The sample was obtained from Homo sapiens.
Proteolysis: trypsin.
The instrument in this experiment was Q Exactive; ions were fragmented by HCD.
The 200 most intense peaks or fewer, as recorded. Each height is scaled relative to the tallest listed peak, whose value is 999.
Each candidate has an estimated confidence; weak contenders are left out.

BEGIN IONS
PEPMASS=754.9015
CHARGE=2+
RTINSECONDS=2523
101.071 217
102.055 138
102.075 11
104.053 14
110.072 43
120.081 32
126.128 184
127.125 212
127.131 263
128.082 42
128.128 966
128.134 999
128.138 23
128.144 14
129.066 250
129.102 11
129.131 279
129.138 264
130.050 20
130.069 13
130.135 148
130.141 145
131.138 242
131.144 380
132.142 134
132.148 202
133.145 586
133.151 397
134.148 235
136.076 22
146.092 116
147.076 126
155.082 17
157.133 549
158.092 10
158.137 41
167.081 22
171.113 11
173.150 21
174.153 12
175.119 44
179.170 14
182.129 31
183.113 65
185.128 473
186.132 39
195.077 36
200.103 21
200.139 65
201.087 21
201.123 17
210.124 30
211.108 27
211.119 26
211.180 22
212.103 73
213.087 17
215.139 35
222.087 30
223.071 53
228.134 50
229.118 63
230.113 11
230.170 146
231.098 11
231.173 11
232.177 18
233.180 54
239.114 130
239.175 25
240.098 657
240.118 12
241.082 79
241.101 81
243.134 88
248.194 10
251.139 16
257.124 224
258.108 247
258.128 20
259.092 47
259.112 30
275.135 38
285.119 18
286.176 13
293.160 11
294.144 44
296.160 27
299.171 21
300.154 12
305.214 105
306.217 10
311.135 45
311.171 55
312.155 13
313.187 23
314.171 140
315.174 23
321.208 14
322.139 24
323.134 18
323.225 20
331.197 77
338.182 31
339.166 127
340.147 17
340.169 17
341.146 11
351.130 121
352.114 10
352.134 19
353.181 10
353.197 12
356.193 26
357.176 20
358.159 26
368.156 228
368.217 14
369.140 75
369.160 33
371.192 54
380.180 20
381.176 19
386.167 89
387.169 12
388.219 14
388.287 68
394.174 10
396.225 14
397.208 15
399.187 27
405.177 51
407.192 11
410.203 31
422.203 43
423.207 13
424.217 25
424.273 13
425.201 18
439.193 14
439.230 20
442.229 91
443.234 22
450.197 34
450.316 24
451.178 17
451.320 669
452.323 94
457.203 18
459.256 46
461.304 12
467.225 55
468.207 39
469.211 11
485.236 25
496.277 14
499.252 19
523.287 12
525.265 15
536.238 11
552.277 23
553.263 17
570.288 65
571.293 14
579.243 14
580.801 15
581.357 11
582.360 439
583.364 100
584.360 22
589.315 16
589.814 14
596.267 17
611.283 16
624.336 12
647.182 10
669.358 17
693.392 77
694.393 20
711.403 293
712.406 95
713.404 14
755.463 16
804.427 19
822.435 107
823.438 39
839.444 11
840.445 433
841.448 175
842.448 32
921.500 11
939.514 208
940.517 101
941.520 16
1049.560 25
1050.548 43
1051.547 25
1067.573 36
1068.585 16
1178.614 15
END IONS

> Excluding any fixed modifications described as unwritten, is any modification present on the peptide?
Yes; a TMTpro tag on K10.

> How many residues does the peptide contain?
The peptide is 10 residues long.

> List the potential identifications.
ALEQQVEEMK[TMTpro], very strong, 99%

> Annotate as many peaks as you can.
451.320	y1
582.360	y2
711.403	y3
840.445	y4
939.514	y5
1067.573	y6
185.128	b2
314.171	b3
442.229	b4
570.288	b5
669.358	b6
693.392	y3-H2O
822.435	y4-H2O
921.500	y5-H2O
1049.560	y6-H2O
1050.548	y6-NH3
1178.614	y7-NH3
589.315	y7-H2O(2+)
296.160	b3-H2O
424.217	b4-H2O
425.201	b4-NH3
552.277	b5-H2O
553.263	b5-NH3
157.133	a2
286.176	a3
200.139	internal QV-CO
201.123	internal VE-CO
211.108	internal VE-H2O
215.139	internal LE-CO
228.134	internal QV
229.118	internal VE
230.113	internal EQ-CO
231.098	internal EE-CO
240.098	internal EQ-H2O
241.082	internal EE-H2O
243.134	internal LE
257.124	internal QQ
258.108	internal EQ
259.092	internal EE
339.166	internal QVE-H2O
353.181	internal LEQ-H2O
356.193	internal QQV
357.176	internal QVE
358.159	internal VEE
368.156	internal EQQ-H2O
371.192	internal LEQ
386.167	internal EQQ
485.236	internal EQQV
499.252	internal LEQQ
101.071	immonium Q
102.055	immonium E
104.053	immonium M
305.214	tag ion
126.128	reporter
127.125	reporter
127.131	reporter
128.128	reporter
128.134	reporter
128.138	reporter
129.131	reporter
129.138	reporter
130.135	reporter
130.141	reporter
131.138	reporter
131.144	reporter
132.142	reporter
132.148	reporter
133.145	reporter
133.151	reporter
134.148	reporter
102.075	immonium Q isotope
158.137	a2 isotope
186.132	b2 isotope
241.101	internal EQ-H2O isotope
258.128	internal QQ isotope
259.112	internal EQ isotope
306.217	tag ion isotope
315.174	b3 isotope
340.169	internal QVE-H2O isotope
369.160	internal EQQ-H2O isotope
387.169	internal EQQ isotope
443.234	b4 isotope
452.323	y1 isotope
571.293	b5 isotope
583.364	y2 isotope
589.814	y7-H2O(2+) isotope
694.393	y3-H2O isotope
712.406	y3 isotope
713.404	y3 2nd isotope
823.438	y4-H2O isotope
841.448	y4 isotope
842.448	y4 2nd isotope
940.517	y5 isotope
941.520	y5 2nd isotope
1051.547	y6-NH3 isotope
1068.585	y6 isotope

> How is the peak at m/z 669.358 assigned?
Ion b6 is the peak at m/z 669.358: the first 6 residues (ALEQQV), charge 1+.

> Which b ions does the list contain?
b2, b3, b4, b5 and b6.

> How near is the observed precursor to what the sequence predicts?
The m/z calculates to 754.9011, so the error is +0.5 ppm.

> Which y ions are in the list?
y1, y2, y3, y4, y5 and y6.